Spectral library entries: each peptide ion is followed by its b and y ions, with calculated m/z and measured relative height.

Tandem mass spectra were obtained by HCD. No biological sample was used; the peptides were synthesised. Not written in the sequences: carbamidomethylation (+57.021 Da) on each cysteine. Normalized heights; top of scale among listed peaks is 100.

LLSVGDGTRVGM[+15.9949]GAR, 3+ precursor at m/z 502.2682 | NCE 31
1) 175.119[9] <y1>
2) 227.175[16] <b2>
3) 314.207[2] <b3>
4) 460.740[21] <y9 2+>
5) 518.254[4] <y10 2+>
6) 546.764[23] <y11 2+>
7) 596.299[12] <y12 2+>
8) 639.815[100] <y13 2+>
9) 696.357[19] <y14 2+>

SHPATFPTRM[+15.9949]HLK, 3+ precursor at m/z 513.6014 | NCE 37
1) 147.113[9] <y1>
2) 225.098[100] <b2>
3) 260.197[6] <y2>
4) 322.151[1] <b3>
5) 393.188[1] <b4>
6) 397.256[1] <y3>
7) 449.750[3] <y7 2+>
8) 494.236[1] <b5>
9) 523.284[2] <y8 2+>
10) 544.291[1] <y4>
11) 573.808[3] <y9 2+>
12) 609.327[3] <y10 2+>
13) 641.304[1] <b6>
14) 657.853[14] <y11 2+>
15) 700.392[1] <y5>
16) 801.440[1] <y6>
17) 898.493[11] <y7>
18) 1045.561[2] <y8>
19) 1146.609[3] <y9>
20) 1217.646[1] <y10>

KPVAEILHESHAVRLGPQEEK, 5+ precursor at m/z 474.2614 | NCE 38
1) 147.113[100] <y1>
2) 226.155[24] <b2>
3) 276.155[64] <y2>
4) 315.658[3] <y5 2+>
5) 325.223[25] <b3>
6) 396.261[31] <b4>
7) 405.198[23] <y3>
8) 421.898[4] <y11 3+>
9) 478.762[3] <y8 2+>
10) 509.290[8] <b9 2+>
11) 525.303[64] <b5>
12) 528.296[14] <y9 2+>
13) 533.257[5] <y4>
14) 539.609[86] <y14 3+>
15) 563.814[29] <y10 2+>
16) 577.304[19] <y15 3+>
17) 614.999[5] <y16 3+>
18) 630.309[18] <y5>
19) 632.344[25] <y11 2+>
20) 638.387[30] <b6>
21) 658.013[4] <y17 3+>
22) 675.860[38] <y12 2+>
23) 681.692[16] <y18 3+>
24) 687.331[15] <y6>
25) 714.715[6] <y19 3+>
26) 740.381[47] <y13 2+>
27) 751.471[7] <b7>
28) 800.415[29] <y7>
29) 808.911[54] <y14 2+>
30) 865.453[23] <y15 2+>
31) 921.995[4] <y16 2+>
32) 956.516[10] <y8>
33) 1055.584[14] <y9>
34) 1126.621[19] <y10>
35) 1263.680[4] <y11>
36) 1350.712[12] <y12>
37) 1479.755[6] <y13>

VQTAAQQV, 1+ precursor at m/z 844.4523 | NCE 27
1) 118.086[3] <y1>
2) 228.134[67] <b2>
3) 246.145[60] <y2>
4) 329.182[37] <b3>
5) 374.203[60] <y3>
6) 400.219[37] <b4>
7) 445.241[31] <y4>
8) 471.256[79] <b5>
9) 516.278[19] <y5>
10) 599.315[100] <b6>
11) 617.325[49] <y6>
12) 727.373[74] <b7>
13) 745.384[7] <y7>

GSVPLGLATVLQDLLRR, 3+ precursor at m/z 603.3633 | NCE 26
1) 145.061[1] <b2>
2) 175.119[1] <y1>
3) 244.129[1] <b3>
4) 279.198[1] <y4 2+>
5) 341.182[1] <b4>
6) 454.266[1] <b5>
7) 506.817[1] <y8 2+>
8) 592.859[3] <y10 2+>
9) 649.401[2] <y11 2+>
10) 677.912[23] <y12 2+>
11) 734.454[10] <y13 2+>
12) 782.980[100] <y14 2+>
13) 832.515[2] <y15 2+>

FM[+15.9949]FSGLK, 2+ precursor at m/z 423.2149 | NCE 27
1) 147.113[33] <y1>
2) 260.197[8] <y2>
3) 295.111[17] <b2>
4) 317.218[10] <y3>
5) 404.250[16] <y4>
6) 551.319[100] <y5>
7) 698.354[46] <y6>

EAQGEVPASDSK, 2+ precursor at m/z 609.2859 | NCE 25
1) 201.087[3] <b2>
2) 234.145[5] <y2>
3) 329.146[9] <b3>
4) 386.167[2] <b4>
5) 436.204[5] <y4>
6) 507.241[2] <y5>
7) 509.246[18] <y10 2+>
8) 515.210[4] <b5>
9) 544.765[2] <y11 2+>
10) 604.294[100] <y6>
11) 614.278[7] <b6>
12) 703.362[29] <y7>
13) 832.405[7] <y8>
14) 889.426[45] <y9>
15) 1017.485[4] <y10>

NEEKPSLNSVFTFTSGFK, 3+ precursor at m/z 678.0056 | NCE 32
1) 147.113[7] <y1>
2) 176.105[3] <y3 2+>
3) 244.093[22] <b2>
4) 294.181[4] <y2>
5) 351.203[9] <y3>
6) 373.135[9] <b3>
7) 394.203[1] <y7 2+>
8) 438.235[16] <y4>
9) 456.725[5] <b8 2+>
10) 467.737[3] <y8 2+>
11) 500.241[15] <b9 2+>
12) 501.230[3] <b4>
13) 539.282[19] <y5>
14) 685.315[1] <b6>
15) 686.351[34] <y6>
16) 766.393[5] <y14 2+>
17) 787.398[50] <y7>
18) 798.399[8] <b7>
19) 830.441[3] <y15 2+>
20) 894.962[3] <y16 2+>
21) 912.442[5] <b8>
22) 934.467[100] <y8>
23) 999.474[14] <b9>
24) 1033.535[8] <y9>
25) 1098.543[6] <b10>
26) 1120.567[7] <y10>
27) 1234.610[3] <y11>
28) 1531.779[1] <y14>

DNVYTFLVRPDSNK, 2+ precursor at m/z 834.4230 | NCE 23
1) 147.113[13] <y1>
2) 230.077[96] <b2>
3) 261.156[8] <y2>
4) 329.146[100] <b3>
5) 348.188[67] <y3>
6) 463.215[1] <y4>
7) 492.209[21] <b4>
8) 538.298[4] <y9 2+>
9) 560.267[59] <y5>
10) 588.822[20] <y10 2+>
11) 593.257[20] <b5>
12) 670.354[69] <y11 2+>
13) 716.369[66] <y6>
14) 719.888[35] <y12 2+>
15) 740.325[8] <b6>
16) 761.370[1] <b13 2+>
17) 776.910[73] <y13 2+>
18) 815.437[53] <y7>
19) 853.409[18] <b7>
20) 928.521[37] <y8>
21) 952.477[11] <b8>
22) 1075.589[39] <y9>
23) 1108.579[37] <b9>
24) 1176.637[52] <y10>
25) 1320.658[31] <b11>
26) 1339.700[40] <y11>
27) 1407.690[4] <b12>
28) 1438.769[3] <y12>
29) 1521.733[8] <b13>

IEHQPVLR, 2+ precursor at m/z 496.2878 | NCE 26
1) 175.119[10] <y1>
2) 243.134[9] <b2>
3) 288.203[1] <y2>
4) 375.224[100] <y6 2+>
5) 380.193[21] <b3>
6) 439.746[18] <y7 2+>
7) 484.324[64] <y4>
8) 508.251[15] <b4>
9) 612.383[34] <y5>
10) 749.442[22] <y6>
11) 878.484[5] <y7>

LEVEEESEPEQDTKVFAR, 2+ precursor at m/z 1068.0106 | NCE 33
1) 175.119[8] <y1>
2) 243.134[36] <b2>
3) 246.156[5] <y2>
4) 342.202[10] <b3>
5) 393.224[15] <y3>
6) 471.245[7] <b4>
7) 492.293[10] <y4>
8) 547.285[1] <y9 2+>
9) 595.812[14] <y10 2+>
10) 600.288[5] <b5>
11) 620.388[5] <y5>
12) 660.333[1] <y11 2+>
13) 703.849[2] <y12 2+>
14) 721.436[22] <y6>
15) 729.330[3] <b6>
16) 768.370[3] <y13 2+>
17) 816.362[2] <b7>
18) 832.892[3] <y14 2+>
19) 836.462[7] <y7>
20) 897.413[4] <y15 2+>
21) 945.436[2] <b16 2+>
22) 946.947[4] <y16 2+>
23) 964.521[10] <y8>
24) 1011.469[2] <y17 2+>
25) 1093.564[4] <y9>
26) 1190.616[100] <y10>
27) 1319.659[12] <y11>
28) 1406.691[23] <y12>
29) 1535.734[12] <y13>
30) 1664.776[9] <y14>
31) 1742.797[1] <b15>
32) 1793.819[5] <y15>
33) 1892.887[1] <y16>

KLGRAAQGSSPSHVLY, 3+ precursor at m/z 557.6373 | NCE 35
1) 182.081[18] <y1>
2) 242.186[2] <b2>
3) 295.165[28] <y2>
4) 299.195[3] <b6 2+>
5) 358.192[2] <y6 2+>
6) 363.224[4] <b7 2+>
7) 391.735[3] <b8 2+>
8) 394.234[1] <y3>
9) 401.708[1] <y7 2+>
10) 435.251[4] <b9 2+>
11) 478.767[16] <b10 2+>
12) 527.294[6] <b11 2+>
13) 531.293[3] <y4>
14) 570.810[100] <b12 2+>
15) 618.325[1] <y5>
16) 639.339[52] <b13 2+>
17) 688.873[11] <b14 2+>
18) 715.363[12] <y14 2+>
19) 715.377[12] <y6>
20) 725.442[3] <b7>
21) 745.415[1] <b15 2+>
22) 771.905[8] <y15 2+>
23) 782.463[3] <b8>
24) 802.409[1] <y7>
25) 869.495[2] <b9>
26) 946.463[2] <y9>
27) 956.527[5] <b10>
28) 1140.612[4] <b12>

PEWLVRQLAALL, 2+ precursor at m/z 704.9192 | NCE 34
1) 132.102[100] <y1>
2) 227.103[98] <b2>
3) 245.186[94] <y2>
4) 391.221[10] <b6 2+>
5) 413.182[38] <b3>
6) 455.251[69] <b7 2+>
7) 511.793[29] <b8 2+>
8) 526.266[14] <b4>
9) 547.311[40] <b9 2+>
10) 582.830[13] <b10 2+>
11) 883.572[50] <y8>
12) 909.494[30] <b7>
13) 996.656[41] <y9>
14) 1022.578[18] <b8>
15) 1093.615[28] <b9>
16) 1164.652[70] <b10>
17) 1182.736[59] <y10>
18) 1311.778[12] <y11>